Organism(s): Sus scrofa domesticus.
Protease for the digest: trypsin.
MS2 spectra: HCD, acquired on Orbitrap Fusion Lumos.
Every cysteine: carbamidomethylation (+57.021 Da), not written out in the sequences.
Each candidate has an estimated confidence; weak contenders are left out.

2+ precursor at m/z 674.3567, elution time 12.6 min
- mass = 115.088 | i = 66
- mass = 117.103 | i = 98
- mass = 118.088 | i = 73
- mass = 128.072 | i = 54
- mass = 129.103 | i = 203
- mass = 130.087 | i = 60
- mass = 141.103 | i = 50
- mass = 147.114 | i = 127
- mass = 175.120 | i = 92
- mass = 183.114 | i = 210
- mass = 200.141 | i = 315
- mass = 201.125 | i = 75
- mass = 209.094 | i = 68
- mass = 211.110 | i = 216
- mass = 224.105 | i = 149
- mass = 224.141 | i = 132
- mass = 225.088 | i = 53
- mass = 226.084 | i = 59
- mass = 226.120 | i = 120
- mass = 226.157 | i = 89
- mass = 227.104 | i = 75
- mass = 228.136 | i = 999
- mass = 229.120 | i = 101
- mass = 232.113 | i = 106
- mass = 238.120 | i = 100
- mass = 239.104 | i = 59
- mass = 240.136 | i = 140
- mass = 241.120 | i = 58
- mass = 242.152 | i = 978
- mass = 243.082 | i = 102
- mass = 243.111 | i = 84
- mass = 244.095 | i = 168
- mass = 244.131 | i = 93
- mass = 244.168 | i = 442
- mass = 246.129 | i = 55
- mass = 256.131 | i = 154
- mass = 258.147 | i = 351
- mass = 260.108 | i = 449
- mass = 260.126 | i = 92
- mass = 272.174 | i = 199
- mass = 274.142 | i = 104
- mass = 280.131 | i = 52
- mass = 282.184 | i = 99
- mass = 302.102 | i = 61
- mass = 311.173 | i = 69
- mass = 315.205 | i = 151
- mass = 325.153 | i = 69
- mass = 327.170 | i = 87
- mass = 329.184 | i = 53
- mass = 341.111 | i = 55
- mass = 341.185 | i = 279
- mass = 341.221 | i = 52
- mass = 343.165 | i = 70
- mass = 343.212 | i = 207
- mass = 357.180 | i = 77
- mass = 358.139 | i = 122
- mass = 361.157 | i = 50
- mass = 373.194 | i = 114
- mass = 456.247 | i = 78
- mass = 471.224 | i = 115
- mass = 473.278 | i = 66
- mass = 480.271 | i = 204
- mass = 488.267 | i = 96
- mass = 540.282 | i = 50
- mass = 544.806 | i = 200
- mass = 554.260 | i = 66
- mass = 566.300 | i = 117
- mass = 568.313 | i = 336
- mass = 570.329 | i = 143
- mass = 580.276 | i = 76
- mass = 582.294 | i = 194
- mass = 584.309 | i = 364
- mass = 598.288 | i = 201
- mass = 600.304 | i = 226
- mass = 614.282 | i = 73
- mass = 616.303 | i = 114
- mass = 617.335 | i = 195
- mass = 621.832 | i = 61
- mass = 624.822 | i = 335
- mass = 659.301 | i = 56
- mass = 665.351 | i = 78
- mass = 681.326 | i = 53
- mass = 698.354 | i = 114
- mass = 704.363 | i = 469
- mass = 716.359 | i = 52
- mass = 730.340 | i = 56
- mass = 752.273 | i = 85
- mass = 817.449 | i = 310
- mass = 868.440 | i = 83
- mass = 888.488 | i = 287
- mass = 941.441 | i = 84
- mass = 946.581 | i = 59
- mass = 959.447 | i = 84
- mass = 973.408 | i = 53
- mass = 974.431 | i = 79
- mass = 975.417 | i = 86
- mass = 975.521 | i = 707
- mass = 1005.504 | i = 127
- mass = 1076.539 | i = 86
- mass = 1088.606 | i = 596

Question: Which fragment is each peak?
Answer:
175.120 y1 +R
272.174 y2 +P
343.212 y3 +A
480.271 y4 +H
617.335 y5 +H
704.363 y6 +S
817.449 y7 +L
888.488 y8 +A
975.521 y9 +S
488.267 y9^2+
1088.606 y10 +L
544.806 y10^2+
624.822 y11^2+ +C
260.108 b2 +VC
373.194 b3 +L
868.440 b8
1005.504 b9 +H
1076.539 b10 +A
600.304 y5-NH3
616.303 y11-NH3^2+
232.113 a2
665.351 prec-H2O^2+
361.157 int(CLS)

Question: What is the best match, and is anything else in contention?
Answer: VCLSALSHHAPR [almost certain]

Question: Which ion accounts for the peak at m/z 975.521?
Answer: For m/z 975.521, the assignment is y9: the last 9 residues (SALSHHAPR), charge 1+.